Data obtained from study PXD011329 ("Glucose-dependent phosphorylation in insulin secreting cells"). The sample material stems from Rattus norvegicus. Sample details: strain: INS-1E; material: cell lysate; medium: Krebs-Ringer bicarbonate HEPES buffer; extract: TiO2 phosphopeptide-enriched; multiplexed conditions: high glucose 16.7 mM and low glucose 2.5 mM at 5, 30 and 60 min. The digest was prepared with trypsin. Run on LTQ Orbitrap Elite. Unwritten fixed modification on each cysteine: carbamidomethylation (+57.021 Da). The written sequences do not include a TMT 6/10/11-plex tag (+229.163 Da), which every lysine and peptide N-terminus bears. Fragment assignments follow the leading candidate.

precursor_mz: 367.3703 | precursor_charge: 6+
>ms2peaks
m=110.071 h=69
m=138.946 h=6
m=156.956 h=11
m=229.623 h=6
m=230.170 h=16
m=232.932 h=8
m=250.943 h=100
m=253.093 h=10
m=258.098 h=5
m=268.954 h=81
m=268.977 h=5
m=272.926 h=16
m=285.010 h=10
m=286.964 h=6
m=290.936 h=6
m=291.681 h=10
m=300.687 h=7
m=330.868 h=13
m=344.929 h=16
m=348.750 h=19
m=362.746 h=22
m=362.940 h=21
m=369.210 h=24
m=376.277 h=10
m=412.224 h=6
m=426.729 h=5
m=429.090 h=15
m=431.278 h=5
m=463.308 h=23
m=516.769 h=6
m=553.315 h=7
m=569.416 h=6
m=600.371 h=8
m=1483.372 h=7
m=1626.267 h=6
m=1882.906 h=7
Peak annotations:
m/z 376.277: y(1)
m/z 463.308: y(2)
m/z 600.371: y(3)
m/z 300.687: y(3)^2
m/z 369.210: y(4)^2
m/z 426.729: y(5)^2
m/z 362.746: b(2)^2
m/z 431.278: b(3)^2
m/z 330.868: b(4)^3
m/z 553.315: b(5)^2
m/z 412.224: b(6)^3
m/z 291.681: y(3)-H2O^2
m/z 110.071: Imm-H
m/z 230.170: whole tag
Assignment: KHHEDEIDHHSK [99%]
Molecular formula: C87[13C]12H154N25[15N]3O28; Calculated monoisotopic mass: 2198.1801 Da; Matched intensity: 38%; Cleavages seen: 10 of 11; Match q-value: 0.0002; Order not shown by the fragments: K1-H2